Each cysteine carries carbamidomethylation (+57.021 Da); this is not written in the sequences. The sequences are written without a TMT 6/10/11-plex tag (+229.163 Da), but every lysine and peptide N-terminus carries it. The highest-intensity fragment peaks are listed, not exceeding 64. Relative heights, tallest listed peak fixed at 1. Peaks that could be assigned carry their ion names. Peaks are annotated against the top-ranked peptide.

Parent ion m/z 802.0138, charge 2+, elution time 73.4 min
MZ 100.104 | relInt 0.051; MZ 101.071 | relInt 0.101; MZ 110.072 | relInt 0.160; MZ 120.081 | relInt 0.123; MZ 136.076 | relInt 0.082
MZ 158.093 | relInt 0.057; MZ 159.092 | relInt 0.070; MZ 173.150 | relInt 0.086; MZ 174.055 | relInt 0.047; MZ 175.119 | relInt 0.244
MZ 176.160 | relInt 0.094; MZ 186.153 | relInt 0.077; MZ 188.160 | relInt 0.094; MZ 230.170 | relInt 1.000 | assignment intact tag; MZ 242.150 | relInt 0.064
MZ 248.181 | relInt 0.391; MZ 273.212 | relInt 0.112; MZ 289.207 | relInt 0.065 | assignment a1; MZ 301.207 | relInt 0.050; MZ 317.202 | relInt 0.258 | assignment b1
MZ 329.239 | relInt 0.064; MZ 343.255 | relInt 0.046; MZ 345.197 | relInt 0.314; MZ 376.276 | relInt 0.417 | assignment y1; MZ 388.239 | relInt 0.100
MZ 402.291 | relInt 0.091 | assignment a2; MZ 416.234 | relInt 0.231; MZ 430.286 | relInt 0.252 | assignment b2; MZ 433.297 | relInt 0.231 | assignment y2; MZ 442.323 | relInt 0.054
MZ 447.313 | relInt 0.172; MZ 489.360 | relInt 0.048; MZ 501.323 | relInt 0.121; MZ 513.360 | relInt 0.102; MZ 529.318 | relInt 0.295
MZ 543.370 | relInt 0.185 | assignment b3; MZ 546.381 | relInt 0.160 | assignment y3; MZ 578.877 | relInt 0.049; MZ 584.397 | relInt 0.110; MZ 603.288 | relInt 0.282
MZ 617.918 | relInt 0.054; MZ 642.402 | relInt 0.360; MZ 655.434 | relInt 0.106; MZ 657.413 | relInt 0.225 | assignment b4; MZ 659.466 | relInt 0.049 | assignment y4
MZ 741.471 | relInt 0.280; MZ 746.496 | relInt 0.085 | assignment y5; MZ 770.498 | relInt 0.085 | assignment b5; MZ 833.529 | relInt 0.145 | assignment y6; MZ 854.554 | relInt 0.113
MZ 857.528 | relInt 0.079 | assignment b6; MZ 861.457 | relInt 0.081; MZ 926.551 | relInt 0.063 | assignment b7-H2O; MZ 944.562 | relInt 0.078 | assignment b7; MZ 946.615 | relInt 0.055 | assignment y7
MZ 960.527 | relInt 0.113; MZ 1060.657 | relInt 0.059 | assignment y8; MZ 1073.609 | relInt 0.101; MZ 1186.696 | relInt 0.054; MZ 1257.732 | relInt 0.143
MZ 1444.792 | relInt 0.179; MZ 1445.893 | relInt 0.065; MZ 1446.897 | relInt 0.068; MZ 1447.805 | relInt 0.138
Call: SIINISSIIGK, confident
Mods: only the fixed ones | Formula: C67[13C]8H133N15[15N]2O20 | Precursor mass error: +0.5 ppm | Explained intensity: 38% | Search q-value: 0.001 | Protein match: (3R)-3-hydroxyacyl-CoA dehydrogenase (Hsd17b8, P50171) | Measured neutral mass: 1602.013 Da | Specificity: one end was not made by the enzyme

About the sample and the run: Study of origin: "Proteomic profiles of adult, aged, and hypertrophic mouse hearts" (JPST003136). Species sampled: Mus musculus. The study examines how protein isoform usage in the mouse heart changes with age and with isoproterenol-induced pathological hypertrophy, compared with the fetal gene program. Adult and aged mice of both sexes received saline or isoproterenol by osmotic pump for 7 or 14 days. Left ventricle proteomes were multiplexed with TMT 10-plex. Sample details: strain: C57BL/6J; material: heart left ventricle. Proteolysis was carried out with trypsin. Note that the data were acquired on Q Exactive with HCD fragmentation.